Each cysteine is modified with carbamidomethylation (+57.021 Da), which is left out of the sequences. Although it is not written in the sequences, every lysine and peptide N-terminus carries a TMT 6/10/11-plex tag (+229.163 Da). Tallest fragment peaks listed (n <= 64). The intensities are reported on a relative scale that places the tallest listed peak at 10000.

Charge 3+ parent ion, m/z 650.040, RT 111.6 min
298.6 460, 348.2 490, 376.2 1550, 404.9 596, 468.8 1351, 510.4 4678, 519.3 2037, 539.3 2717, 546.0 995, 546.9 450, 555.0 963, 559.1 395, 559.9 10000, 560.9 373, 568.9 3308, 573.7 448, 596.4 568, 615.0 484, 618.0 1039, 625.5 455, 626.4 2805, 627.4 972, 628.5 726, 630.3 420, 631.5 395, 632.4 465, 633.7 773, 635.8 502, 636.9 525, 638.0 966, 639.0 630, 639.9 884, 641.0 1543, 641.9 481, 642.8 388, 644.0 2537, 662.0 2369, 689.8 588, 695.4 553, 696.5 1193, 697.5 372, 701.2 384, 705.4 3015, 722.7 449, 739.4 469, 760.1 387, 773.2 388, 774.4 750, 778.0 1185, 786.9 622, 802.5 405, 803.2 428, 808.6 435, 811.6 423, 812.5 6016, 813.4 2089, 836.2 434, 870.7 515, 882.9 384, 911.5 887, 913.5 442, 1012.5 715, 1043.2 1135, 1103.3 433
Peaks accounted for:
376.2,y1 +K
539.3,y2 +Y
626.4,y3 +S
812.5,y4 +W
911.5,y5 +V
1012.5,y6 +T
596.4,b4
298.6,b4(2+)
695.4,b5 +V
348.2,b5(2+)
808.6,b6 +L
468.8,b7(2+) +Q
519.3,b8(2+) +T
568.9,b9(2+) +V
662.0,b10(2+) +W
705.4,b11(2+) +S
786.9,b12(2+) +Y
510.4,b8-H2O(2+)
559.9,b9-H2O(2+)
696.5,b11-H2O(2+)
778.0,b12-H2O(2+)
644.0,precursor-H2O(3+)
813.4,y4+i
ID: AASHVLQTVWSYK 0.99
PTMs: only the fixed ones; Molecular formula: C85[13C]8H144N20[15N]2O23; Theoretical neutral mass: 1947.0984 Da; Share of listed intensity explained: 68%; Source protein: Splicing regulator ARVCF (ARVCF, O00192); Residues: 821-833; Protein's organism: Homo sapiens

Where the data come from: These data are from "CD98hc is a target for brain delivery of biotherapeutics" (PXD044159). The material is from Homo sapiens. Digested with trypsin. The fragmentation method was CID, and the measurements were made on Orbitrap Fusion. Expect fragment mass errors of up to 0.5 m/z.